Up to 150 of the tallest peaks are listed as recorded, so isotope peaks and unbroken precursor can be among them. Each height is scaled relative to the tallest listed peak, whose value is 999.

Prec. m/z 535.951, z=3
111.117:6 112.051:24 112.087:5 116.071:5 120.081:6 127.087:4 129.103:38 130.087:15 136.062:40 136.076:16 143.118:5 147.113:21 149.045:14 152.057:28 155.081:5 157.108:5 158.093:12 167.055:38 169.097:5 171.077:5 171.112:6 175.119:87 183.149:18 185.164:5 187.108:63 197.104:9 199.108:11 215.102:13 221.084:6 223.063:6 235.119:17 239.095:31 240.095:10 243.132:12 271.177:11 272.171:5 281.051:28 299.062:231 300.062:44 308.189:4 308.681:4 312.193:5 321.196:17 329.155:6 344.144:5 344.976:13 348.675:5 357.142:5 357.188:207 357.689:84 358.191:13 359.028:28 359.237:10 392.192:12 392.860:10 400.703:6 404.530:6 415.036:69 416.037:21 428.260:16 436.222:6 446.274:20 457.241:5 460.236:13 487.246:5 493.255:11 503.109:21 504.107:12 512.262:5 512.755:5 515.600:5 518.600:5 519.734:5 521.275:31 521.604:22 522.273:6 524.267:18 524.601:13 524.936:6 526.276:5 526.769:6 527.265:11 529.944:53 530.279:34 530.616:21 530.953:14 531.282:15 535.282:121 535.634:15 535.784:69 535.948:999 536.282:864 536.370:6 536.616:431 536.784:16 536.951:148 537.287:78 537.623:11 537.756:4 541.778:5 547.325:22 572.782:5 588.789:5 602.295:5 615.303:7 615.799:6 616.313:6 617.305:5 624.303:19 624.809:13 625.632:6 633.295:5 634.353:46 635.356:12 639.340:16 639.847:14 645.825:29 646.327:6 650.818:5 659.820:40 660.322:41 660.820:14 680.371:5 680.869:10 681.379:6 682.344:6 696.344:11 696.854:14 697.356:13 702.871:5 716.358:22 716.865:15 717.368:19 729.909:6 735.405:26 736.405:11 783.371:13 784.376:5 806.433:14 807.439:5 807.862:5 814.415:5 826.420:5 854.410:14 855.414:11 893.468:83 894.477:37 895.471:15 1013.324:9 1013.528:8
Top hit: GRDRLDSATSTSALR (prob. 99%)
Modifications: none; Formula: C63H112N24O25; Theoretical neutral mass: 1604.8230 Da; Share of listed intensity explained: 69%; Bond coverage: 12 of 14; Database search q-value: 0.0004; Observed mass: 1604.831 Da
Annotated peaks:
* 112.09 = Imm-R-NH3
* 157.11 = y1-H2O
* 158.09 = y1-NH3
* 175.12 = y1
* 197.10 = b2-NH3
* 243.13 = b4^2
* 271.18 = y2-NH3
* 329.16 = b3
* 348.68 = b6-NH3^2
* 357.19 = b6^2
* 357.69 = b6^2 isotope
* 358.19 = b6^2 2nd isotope
* 359.24 = y3
* 392.19 = b7-NH3^2
* 400.70 = b7^2
* 428.26 = y4-H2O
* 436.22 = b8^2
* 446.27 = y4
* 529.94 = precursor-H2O^3
* 530.28 = precursor-H2O^3 isotope
* 530.62 = precursor-H2O^3 2nd isotope
* 530.95 = precursor-H2O^3 3rd isotope
* 535.95 = precursor^3
* 536.28 = precursor^3 isotope
* 536.62 = precursor^3 2nd isotope
* 536.95 = precursor^3 3rd isotope
* 547.33 = y5
* 615.30 = b12-H2O^2
* 615.80 = b12-H2O^2 isotope
* 624.30 = b12^2
* 624.81 = b12^2 isotope
* 634.35 = y6
* 635.36 = y6 isotope
* 639.34 = y12^2
* 639.85 = y12^2 isotope
* 650.82 = b13-H2O^2
* 659.82 = b13^2
* 660.32 = b13^2 isotope
* 660.82 = b13^2 2nd isotope
* 696.34 = b6-NH3
* 696.85 = y13^2
* 697.36 = y13^2 isotope
* 716.36 = b14^2
* 716.87 = b14^2 isotope
* 717.37 = b14^2 2nd isotope
* 735.41 = y7
* 736.41 = y7 isotope
* 783.37 = b7-NH3
* 784.38 = b7-NH3 isotope
* 806.43 = y8
* 807.44 = y8 isotope
* 854.41 = b8-NH3
* 855.41 = b8-NH3 isotope
* 893.47 = y9
* 894.48 = y9 isotope

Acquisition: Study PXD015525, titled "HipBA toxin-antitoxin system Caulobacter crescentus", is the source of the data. Biological source: Caulobacter vibrioides NA1000. The study examines three hipBA toxin-antitoxin modules in Caulobacter crescentus and their role in antibiotic persistence and phosphorylation of aminoacyl-tRNA synthetases. These runs are an initial phosphoproteome of unstressed wild-type NA1000 in exponential growth, analysed as strong cation exchange fractions enriched for phosphopeptides. Cells lysed by pressure disruption, TCA/acetone protein precipitation, Lys-C/trypsin digestion, SCX fractionation, Fe-IMAC phosphopeptide enrichment; nano-LC C18 reversed phase, Q Exactive data-dependent MS/MS, positive mode. Protein cleavage by trypsin. Instrument: Q Exactive; fragmentation: HCD.